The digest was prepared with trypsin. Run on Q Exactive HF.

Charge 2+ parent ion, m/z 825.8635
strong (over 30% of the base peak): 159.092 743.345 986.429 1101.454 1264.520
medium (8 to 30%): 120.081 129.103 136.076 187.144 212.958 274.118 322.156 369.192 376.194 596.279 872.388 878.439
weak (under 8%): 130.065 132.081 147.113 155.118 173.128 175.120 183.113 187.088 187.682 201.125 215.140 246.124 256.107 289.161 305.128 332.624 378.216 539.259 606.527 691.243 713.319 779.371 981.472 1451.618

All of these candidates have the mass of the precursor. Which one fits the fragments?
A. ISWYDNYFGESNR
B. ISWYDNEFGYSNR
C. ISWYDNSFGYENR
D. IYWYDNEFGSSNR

B fits best. Matching b and y ions: 8 for A, 11 for B, 7 for C and 3 for D.

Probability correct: 99%
Peak identities: {"y1": 175.120, "y2": 289.161, "y3": 376.194, "y4": 539.259, "y5": 596.279, "y6": 743.345, "y7": 872.388, "y8": 986.429, "y9": 1101.454, "y10": 1264.520, "b2": 201.125, "b2-H2O": 183.113, "b3-H2O": 369.192, "a2": 173.128, "SW-CO internal": 246.124, "SW-H2O internal": 256.107, "SW internal": 274.118, "imm(F)": 120.081, "imm(Y)": 136.076, "imm(W)": 159.092}